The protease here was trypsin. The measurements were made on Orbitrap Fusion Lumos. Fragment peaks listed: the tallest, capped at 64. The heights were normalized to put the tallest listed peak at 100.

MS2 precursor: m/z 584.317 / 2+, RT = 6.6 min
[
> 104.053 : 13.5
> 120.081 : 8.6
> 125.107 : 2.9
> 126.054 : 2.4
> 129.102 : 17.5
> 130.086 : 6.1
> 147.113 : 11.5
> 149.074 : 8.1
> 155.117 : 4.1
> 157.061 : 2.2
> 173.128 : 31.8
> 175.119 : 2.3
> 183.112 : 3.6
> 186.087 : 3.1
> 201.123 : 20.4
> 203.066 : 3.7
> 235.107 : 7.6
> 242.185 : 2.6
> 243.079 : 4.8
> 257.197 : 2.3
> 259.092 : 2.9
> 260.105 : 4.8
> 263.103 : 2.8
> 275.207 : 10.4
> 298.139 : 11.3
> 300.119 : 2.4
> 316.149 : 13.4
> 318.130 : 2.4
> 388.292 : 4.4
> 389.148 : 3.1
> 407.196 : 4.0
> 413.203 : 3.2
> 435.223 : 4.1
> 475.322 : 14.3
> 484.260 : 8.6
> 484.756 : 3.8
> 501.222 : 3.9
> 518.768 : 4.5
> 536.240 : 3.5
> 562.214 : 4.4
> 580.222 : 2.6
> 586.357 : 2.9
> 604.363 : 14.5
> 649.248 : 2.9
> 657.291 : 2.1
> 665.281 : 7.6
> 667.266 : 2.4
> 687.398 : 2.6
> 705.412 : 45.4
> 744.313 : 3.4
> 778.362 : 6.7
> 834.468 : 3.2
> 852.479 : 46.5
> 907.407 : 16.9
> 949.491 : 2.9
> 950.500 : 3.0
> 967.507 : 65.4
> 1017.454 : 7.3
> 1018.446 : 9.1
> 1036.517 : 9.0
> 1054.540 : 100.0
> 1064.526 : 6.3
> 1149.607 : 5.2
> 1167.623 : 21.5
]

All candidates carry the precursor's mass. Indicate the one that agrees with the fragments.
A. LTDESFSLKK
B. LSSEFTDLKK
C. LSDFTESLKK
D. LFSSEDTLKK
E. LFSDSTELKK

Best fit: C

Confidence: confident, 99%
Matched peaks: 147.113 [y1], 275.207 [y2], 388.292 [y3], 475.322 [y4], 604.363 [y5], 705.412 [y6], 852.479 [y7], 967.507 [y8], 484.260 [y8++], 1054.540 [y9], 201.123 [b2], 316.149 [b3], 129.102 [y1-H2O], 130.086 [y1-NH3], 257.197 [y2-H2O], 586.357 [y5-H2O], 687.398 [y6-H2O], 834.468 [y7-H2O], 949.491 [y8-H2O], 518.768 [y9-H2O++], 183.112 [b2-H2O], 298.139 [b3-H2O], 173.128 [a2], 1167.623 [parent], 203.066 [int. SD], 235.107 [int. DF-CO], 242.185 [int. LK], 263.103 [int. DF], 300.119 [int. TES-H2O], 318.130 [int. TES], 120.081 [imm F], 950.500 [y8-H2O isotope]